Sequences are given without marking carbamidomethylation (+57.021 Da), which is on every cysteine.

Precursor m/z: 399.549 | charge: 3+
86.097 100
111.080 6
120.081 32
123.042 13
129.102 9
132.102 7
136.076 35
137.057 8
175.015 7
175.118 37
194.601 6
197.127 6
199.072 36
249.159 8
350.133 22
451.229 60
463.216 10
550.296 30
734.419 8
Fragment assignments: [(86.097, "imm. L/I"), (120.081, "imm. F"), (136.076, "imm. Y"), (175.118, "y1"), (350.133, "b3"), (451.229, "y3"), (463.216, "b4"), (550.296, "y4"), (734.419, "y6")]
Rank 1: ADYLALVFER
Reliability: 0.99
PTMs: none | Elemental formula: C56H85N13O16 | Share of listed intensity explained: 76% | Neutral mass: 1195.625 Da

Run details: Digestion protease: trypsin. Acquired on Q Exactive Plus.